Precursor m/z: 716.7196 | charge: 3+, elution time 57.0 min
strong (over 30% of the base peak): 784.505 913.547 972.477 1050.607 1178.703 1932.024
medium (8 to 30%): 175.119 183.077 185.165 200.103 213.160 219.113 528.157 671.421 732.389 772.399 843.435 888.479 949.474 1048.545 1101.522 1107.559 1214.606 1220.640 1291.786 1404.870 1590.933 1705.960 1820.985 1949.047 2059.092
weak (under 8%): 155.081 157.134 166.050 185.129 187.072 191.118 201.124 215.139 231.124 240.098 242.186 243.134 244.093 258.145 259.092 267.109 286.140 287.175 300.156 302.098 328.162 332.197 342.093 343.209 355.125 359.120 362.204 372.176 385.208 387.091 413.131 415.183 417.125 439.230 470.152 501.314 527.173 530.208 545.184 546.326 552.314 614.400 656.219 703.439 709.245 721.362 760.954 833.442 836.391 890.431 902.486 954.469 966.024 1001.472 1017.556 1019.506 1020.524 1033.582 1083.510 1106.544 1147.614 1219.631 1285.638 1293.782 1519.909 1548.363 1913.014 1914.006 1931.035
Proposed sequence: AQQDDADILKHELGINLVR, confident, 99%
Mods: none | Formula: C92H154N28O31 | Precursor mass error: +1.6 ppm | Matched intensity: 59% | Backbone bonds with an ion: 15 of 18 | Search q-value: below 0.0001 | Protein match: Beta-galactosidase (lacZ, A0A0B7GXG2) | Stretches of unproven order: A1-Q2, N16-V18
Ions assigned:
y(1) 175.119
y(4) 501.314
y(5) 614.400
y(6) 671.421
y(7) 784.505
y(8) 913.547
y(9) 1050.607
y(10) 1178.703
y(11) 1291.786
y(12) 1404.870
y(13) 1519.909
y(14) 1590.933
y(15) 1705.960
y(16) 1820.985
y(17) 1949.047
b(2) 200.103
b(3) 328.162
y(9)-NH3 1033.582
y(16)-NH3++ 902.486
y(17)-H2O 1931.035
y(17)-NH3 1932.024
y(17)-H2O++ 966.024
y(18)-H2O 2059.092
b(2)-NH3 183.077
int LV-CO 185.165
int DA 187.072
int LV 213.160
int EL-CO 215.139
int LK 242.186
int EL 243.134
int QD 244.093
int HE 267.109
int ADI 300.156
int DDA 302.098
int QDD 359.120
int DADI 415.183
int DDAD 417.125
Probably co-isolated: FALEEAGYIYTR, charge 2, m/z 716.86; its peaks: b(2) 219.113, b(3) 332.197, y(3) 439.230, y(4) 552.314, y(6) 772.399, y(7) 843.435, y(8) 972.477, y(9) 1101.522, y(10) 1214.606, y(11) 1285.638

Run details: Conditions of this sample: organism: Treponema phagedenis; material: cell pellet. The peptides result from digestion with trypsin. Recorded on Q Exactive.